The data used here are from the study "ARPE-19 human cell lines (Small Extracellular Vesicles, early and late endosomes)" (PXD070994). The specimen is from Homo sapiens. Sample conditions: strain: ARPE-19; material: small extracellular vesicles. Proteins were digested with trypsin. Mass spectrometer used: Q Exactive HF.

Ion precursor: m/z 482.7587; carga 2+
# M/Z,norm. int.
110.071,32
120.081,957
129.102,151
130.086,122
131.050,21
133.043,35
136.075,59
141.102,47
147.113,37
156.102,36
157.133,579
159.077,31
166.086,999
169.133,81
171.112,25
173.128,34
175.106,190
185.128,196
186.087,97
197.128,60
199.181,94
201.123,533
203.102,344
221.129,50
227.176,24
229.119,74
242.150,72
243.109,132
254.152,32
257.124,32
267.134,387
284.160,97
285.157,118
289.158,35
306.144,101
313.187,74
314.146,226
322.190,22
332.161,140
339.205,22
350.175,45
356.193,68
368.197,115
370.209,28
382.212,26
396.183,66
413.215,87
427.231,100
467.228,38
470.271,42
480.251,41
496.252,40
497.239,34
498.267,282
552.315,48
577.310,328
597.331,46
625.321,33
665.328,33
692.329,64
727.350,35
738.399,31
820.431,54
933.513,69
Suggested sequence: ALQNAVTTF
Conf.: 99%
Modified residues: none; Elemental formula: C43H69N11O14; Precursor error: +0.3 ppm; Intensity explained: 69%; Backbone bonds with an ion: 7 of 8; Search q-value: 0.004; Protein match: Hepatocyte growth factor-regulated tyrosine kinase substrate (HGS, O14964); Protein positions: 411-419; Order taken from the database: A1-L2
Labelled peaks: {"166.09": "y1", "267.13": "y2", "185.13": "b2", "313.19": "b3", "427.23": "b4", "498.27": "b5", "597.33": "b6", "157.13": "a2", "470.27": "a5", "171.11": "AV internal", "173.13": "VT-CO internal", "175.11": "TT-CO internal", "186.09": "NA internal", "201.12": "VT internal", "203.10": "TT internal", "242.15": "LQ internal", "243.11": "QN internal", "285.16": "NAV internal", "314.15": "QNA internal", "356.19": "LQN internal", "413.22": "QNAV internal", "120.08": "imm F"}